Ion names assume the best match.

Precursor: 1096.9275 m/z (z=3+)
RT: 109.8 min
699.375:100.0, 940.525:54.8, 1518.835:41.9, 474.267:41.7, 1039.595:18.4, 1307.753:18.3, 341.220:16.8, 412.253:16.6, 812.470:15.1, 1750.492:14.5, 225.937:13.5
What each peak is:
mz,ion
474.27,y4+
699.38,y6+
812.47,y7+
940.53,y8+
1039.60,y9+
1518.84,y14+
341.22,b3+
412.25,b4+
Possible peptides:
  LVQAIADALFNLPSTESPDGPLVQLPQPTTR, strong
Mods: none | Formula: C147H238N38O47 | Precursor mass error: +6.2 ppm | Explained intensity: 87% | Cleavages seen: 8 of 30 | Organism: Solanum lycopersicum | Measured neutral mass: 3287.761 Da | Residues whose order the peaks leave open: L1-Q3, I5-S17, P18-L22, P26-Q27, P28-R31

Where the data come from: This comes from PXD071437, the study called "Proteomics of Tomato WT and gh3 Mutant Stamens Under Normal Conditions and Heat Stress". Organism: Solanum lycopersicum. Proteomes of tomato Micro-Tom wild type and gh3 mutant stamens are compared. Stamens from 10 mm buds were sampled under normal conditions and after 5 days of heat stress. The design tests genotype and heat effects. Recorded for this sample: strain: Micro-Tom; material: stamens from 10 mm floral buds. The digest was prepared with trypsin. Mass spectrometer used: Q Exactive.